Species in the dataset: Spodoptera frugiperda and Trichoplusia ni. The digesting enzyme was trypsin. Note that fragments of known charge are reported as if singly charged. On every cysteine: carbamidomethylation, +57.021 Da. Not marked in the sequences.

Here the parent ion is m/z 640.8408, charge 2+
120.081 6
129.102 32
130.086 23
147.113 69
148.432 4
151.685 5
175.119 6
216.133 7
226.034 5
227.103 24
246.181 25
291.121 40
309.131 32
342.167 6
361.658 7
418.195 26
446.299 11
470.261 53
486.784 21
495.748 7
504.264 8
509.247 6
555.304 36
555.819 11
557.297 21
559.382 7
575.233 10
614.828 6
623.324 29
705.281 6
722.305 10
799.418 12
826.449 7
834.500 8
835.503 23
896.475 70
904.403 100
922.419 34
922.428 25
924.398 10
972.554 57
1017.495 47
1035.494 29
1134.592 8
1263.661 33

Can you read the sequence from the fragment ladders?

Precursor neutral mass is 1279.667 Da (m/z 640.8408, charge state 2+).

From the C-terminus, the y series, with water plus one proton (19.018) as its origin:
y1 147.113: +128.095 = K
y2 246.181: +99.068 = V
y4 446.299: +200.118 = a mass that would fit L/I + S, or T + V
y5 559.382: +113.083 = L/I
y7 835.503: +276.121 = a mass that would fit E + F
y8 972.554: +137.051 = H
End of the y ladder to MH+: 308.12 = a gap, left open

In the b series, reading runs from the N-terminus and begins at a proton (1.007):
b? 309.131: +308.124 = a gap, left open
b? 575.233: +266.102 = a mass that would fit E + H
b? 722.305: +147.072 = F
b? 922.419: +200.114 = a mass that would fit L/I + S, or T + V
b? 1035.494: +113.075 = L/I
From the final b ion to the whole peptide (MH+ minus water): 227.17 = a mass that would fit K + V

The complement of y 835.503 lies 129.05 from b 575.233: E
The complement of y 446.299 lies 87.04 from b 922.419: S

The steps fix {308.124}HEFLSLVK, where a mass stands for residues that they leave open. Each L may be isoleucine.

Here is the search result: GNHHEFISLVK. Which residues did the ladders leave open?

- GNH: calculated 308.123, observed 308.124
Total: 1279.667 Da calculated, 1279.667 Da from the precursor.

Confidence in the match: 99%
Fragment assignments:
b8-H2O	904.403
y1	147.113
y8	972.554
b9-H2O	1017.495
b3-H2O	291.121
y9++	555.304
b8	922.419
y1-H2O	129.102
b3	309.131
b9	1035.494
b7++	418.195
y2	246.181
y1-NH3	130.086
y7	835.503
y8++	486.784
y4	446.299
b6	722.305
b5	575.233
y5	559.382
b6++	361.658
Imm-F	120.081
b9-H2O++	509.247
b6-NH3	705.281